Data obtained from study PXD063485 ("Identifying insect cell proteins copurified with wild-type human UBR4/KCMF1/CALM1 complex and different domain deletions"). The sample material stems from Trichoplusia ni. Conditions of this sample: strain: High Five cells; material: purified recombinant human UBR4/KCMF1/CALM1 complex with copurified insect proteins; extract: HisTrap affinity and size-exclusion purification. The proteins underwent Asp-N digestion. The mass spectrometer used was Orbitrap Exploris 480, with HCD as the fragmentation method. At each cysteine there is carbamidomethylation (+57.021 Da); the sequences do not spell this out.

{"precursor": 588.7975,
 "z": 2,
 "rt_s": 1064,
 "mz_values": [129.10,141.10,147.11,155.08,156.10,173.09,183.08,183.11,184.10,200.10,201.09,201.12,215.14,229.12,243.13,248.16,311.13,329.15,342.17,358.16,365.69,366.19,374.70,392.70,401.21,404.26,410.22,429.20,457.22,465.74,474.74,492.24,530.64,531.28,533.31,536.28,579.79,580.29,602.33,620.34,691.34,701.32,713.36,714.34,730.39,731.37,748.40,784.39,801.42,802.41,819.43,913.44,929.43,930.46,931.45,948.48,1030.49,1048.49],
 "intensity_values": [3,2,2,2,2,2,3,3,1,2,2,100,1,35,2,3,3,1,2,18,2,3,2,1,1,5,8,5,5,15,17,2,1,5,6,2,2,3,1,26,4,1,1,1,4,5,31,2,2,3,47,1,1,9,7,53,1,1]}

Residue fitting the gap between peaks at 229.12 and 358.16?
The step is 129.04; glutamate (E) has residue mass 129.04 and matches it.

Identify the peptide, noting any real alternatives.
* DIEAQSERTK (prob. 99%)

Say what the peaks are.
y1-18 = 129.10, y1 = 147.11, int(EA-28) = 173.09, int(EA-18) = 183.08, int(AQ) = 200.10, int(EA) = 201.09, a2 = 201.12, int(IE-28) = 215.14, b2 = 229.12, int(IE) = 243.13, y2 = 248.16, int(EAQ-18) = 311.13, int(EAQ) = 329.15, b3 = 358.16, y6-18^2 = 365.69, y6-17^2 = 366.19, y6^2 = 374.70, y7-18^2 = 401.21, y3 = 404.26, y7^2 = 410.22, b4 = 429.20, y8-18^2 = 465.74, y8^2 = 474.74, y9^2 = 531.28, y4 = 533.31, p-18^2 = 579.79, p-17^2 = 580.29, y5-18 = 602.33, y5 = 620.34, y6-18 = 730.39, y6-17 = 731.37, y6 = 748.40, y7-18 = 801.42, y7-17 = 802.41, y7 = 819.43, b8 = 929.43, y8-18 = 930.46, y8-17 = 931.45, y8 = 948.48, b9 = 1030.49

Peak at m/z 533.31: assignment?
m/z 533.31 is identified as y4, representing the last 4 residues (ERTK), charge 1+.

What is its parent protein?
Ankyrin repeat domain-containing protein 17 isoform X1 (LOC113496677, A0A7E5VUF2), residues 1316 to 1325.

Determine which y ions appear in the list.
y1, y2, y3, y4, y5, y6, y7, y8 and y9.

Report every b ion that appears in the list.
b2, b3, b4, b8 and b9.